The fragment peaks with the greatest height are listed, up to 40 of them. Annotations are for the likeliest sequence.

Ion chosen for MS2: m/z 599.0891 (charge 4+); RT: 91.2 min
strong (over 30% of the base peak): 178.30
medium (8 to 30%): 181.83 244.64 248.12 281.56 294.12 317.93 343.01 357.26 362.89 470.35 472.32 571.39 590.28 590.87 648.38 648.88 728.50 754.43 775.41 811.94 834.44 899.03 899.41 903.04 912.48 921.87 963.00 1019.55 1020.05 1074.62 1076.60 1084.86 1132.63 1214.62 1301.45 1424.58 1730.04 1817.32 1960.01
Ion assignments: 357.26 z3; 470.35 z4; 571.39 z5; 590.87 z10^2; 648.38 z11^2; 903.04 z16^2; 248.12 c2; 590.28 c5; 1214.62 c11; 834.44 c15^2; 912.48 c16^2; 963.00 c17^2; 1019.55 c18^2; 1132.63 c20^2; 728.50 z6+H; 648.88 z11^2 M+1; 1020.05 c18^2 M+1
Match: ETNLDSLPLVDTHSKRTLLIK
Match confidence: 0.90
Molecular formula: C105H181N29O34
Theoretical neutral mass: 2392.3326 Da
Error: -2.2 ppm
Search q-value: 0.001
Protein: Vimentin (VIM, P08670)
Taxon: Homo sapiens
Measured neutral mass: 2392.327 Da

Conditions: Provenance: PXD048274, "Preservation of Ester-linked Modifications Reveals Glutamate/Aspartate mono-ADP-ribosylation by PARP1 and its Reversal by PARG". Taxon: Homo sapiens. The study develops sample preparation that preserves labile ester-linked modifications to detect aspartate/glutamate mono-ADP-ribosylation by PARP1 and its removal by PARG. These runs are mono-ADP-ribose peptide enrichments (AbD43647 antibody) from H2O2-treated HPF1 knockout U2OS cells, prepared as whole cell lysate or nuclear soluble fraction and acquired with HCD- or ETD-based methods. The sample was digested using trypsin. How were the spectra acquired? On Orbitrap Fusion Lumos, using ETD.